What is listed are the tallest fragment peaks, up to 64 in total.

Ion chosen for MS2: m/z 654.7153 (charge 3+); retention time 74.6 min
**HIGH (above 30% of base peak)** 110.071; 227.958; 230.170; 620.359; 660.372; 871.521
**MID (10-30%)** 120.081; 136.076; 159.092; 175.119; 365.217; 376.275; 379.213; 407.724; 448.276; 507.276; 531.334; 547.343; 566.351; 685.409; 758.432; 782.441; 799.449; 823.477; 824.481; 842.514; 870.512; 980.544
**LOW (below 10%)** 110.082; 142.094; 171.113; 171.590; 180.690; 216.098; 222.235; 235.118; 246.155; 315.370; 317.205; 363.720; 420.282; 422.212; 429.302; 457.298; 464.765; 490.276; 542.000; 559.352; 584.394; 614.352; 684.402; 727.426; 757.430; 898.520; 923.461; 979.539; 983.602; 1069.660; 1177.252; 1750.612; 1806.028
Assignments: H immonium at 110.071 | y1+ at 175.119 | whole tag at 230.170 | y6++ at 363.720 | a2+ at 429.302 | b2+ at 457.298 | b4+ at 685.409 | b5+ at 799.449 | y7+ at 823.477 | b6+ at 898.520
Candidate: (tmt)-NIIDNVQLPHTLLSR
Est. probability: 99%
Mods: a TMT 6/10/11-plex tag on the N-terminus | Molecular formula: C84[13C]4H149N24[15N]O25 | Precursor mass error: -1.0 ppm | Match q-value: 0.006 | From protein: DNA replication licensing factor MCM4 (dpa, Q26454) | Taxon: Drosophila melanogaster | Measured neutral mass: 1961.124 Da

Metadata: The analysed material came from Drosophila melanogaster. Experimental condition: material: embryos; time: 18-24 h after egg laying; extract: anti-HA immunoprecipitation; mixed conditions: BRWD3-HA IP and Oregon-R control IP, 3 replicates each. enzyme=trypsin. The measurements used Orbitrap Fusion as the mass spectrometer and HCD for fragmentation.